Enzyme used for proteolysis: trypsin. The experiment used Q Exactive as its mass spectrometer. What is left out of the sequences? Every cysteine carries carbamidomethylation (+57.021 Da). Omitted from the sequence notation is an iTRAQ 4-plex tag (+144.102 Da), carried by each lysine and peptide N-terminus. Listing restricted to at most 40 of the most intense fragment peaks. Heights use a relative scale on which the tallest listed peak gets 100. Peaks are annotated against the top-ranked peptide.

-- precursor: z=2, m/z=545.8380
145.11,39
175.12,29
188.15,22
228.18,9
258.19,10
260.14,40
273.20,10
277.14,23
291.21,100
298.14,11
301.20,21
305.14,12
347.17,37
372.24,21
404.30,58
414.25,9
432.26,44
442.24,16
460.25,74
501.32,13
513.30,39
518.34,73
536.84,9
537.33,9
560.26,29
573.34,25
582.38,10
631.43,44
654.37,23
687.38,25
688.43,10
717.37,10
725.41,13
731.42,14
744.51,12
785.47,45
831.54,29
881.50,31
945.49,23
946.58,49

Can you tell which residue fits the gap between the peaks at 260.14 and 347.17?
Gap 87.03: serine (S), residue mass 87.03.

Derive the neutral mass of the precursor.
1089.661 Da, from (m/z − 1.00728) × 2.

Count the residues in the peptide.
Peptide length = 7 residues.

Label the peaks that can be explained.
291.21: y(1)
460.25: b(3)
518.34: y(3)
404.30: y(2)
631.43: y(4)
432.26: a(3)
260.14: b(1)
145.11: whole tag
347.17: b(2)
831.54: y(6)
573.34: b(4)
687.38: b(5)
442.24: b(3)-H2O
501.32: y(3)-NH3
744.51: y(5)
273.20: y(1)-H2O
536.84: parent-H2O²⁺
537.33: parent-NH3²⁺

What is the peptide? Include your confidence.
1. DSLINLK	99%